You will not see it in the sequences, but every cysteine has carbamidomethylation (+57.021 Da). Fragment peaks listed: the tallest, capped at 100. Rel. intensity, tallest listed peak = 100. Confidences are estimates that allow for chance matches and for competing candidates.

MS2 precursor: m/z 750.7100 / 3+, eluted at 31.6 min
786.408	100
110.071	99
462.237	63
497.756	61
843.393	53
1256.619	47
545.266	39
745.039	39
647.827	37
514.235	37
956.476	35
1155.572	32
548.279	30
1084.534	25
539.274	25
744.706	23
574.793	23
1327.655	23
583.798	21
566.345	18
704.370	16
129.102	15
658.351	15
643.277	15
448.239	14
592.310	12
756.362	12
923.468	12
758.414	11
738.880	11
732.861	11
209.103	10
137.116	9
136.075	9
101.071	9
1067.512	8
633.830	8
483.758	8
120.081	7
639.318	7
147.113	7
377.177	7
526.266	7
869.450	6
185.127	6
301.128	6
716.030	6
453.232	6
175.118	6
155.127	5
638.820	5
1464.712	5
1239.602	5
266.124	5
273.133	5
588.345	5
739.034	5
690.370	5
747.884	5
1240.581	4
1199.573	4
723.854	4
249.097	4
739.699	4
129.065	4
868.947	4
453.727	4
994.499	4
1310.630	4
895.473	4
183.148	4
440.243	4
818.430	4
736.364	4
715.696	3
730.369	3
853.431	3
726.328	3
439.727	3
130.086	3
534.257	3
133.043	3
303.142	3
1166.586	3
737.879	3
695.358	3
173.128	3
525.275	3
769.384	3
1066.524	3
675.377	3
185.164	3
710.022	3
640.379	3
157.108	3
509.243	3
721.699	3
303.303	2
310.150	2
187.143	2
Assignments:
y3 +RDS	377.177
y4 +H	514.235
y5 +E	643.277
y6 +L	756.362
y7 +S	843.393
y8 +L	956.476
y9 +Q	1084.534
y10 +A	1155.572
y11 +T	1256.619
y12 +A	1327.655
y13 +H	1464.712
y13++	732.861
y15++ +LQ	853.431
b5	545.266
b5++	273.133
b6 +L	658.351
b7 +Q	786.408
b8 +H	923.468
b8++	462.237
b9 +A	994.499
b9++	497.756
b10++ +T	548.279
b11 +A	1166.586
b11++	583.798
b12++ +Q	647.827
b13++ +L	704.370
b14++ +S	747.884
b16++ +LE	868.947
y9-H2O	1066.524
y9-NH3	1067.512
y9-NH3++	534.257
y11-NH3	1239.602
y12-NH3	1310.630
y13-H2O++	723.854
b2-NH3++	120.081
b7-NH3	769.384
b8-H2O++	453.232
b8-NH3++	453.727
b10-H2O++	539.274
b11-H2O++	574.793
b12-H2O++	638.820
b12-NH3++	639.318
b13-H2O++	695.358
b14-H2O++	738.880
a7	758.414
a8	895.473
precursor-H2O+++	744.706
precursor-NH3+++	745.039
HA internal	209.103
QH internal	266.124
HAT internal	310.150
immonium Q	101.071
immonium H	110.071
b16++ isotope	869.450
Best match: RVSSDLQHATAQLSLEHRDS
Probability correct: 99%
Chemical formula: C92H152N32O34
Precursor error: -3.0 ppm
Matched intensity: 81%
Cleavages seen: 13 of 19
Order not fixed by the main ion series: R1-D5, R18-S20

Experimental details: Species of origin: Homo sapiens. For these spectra the fragmentation method was HCD.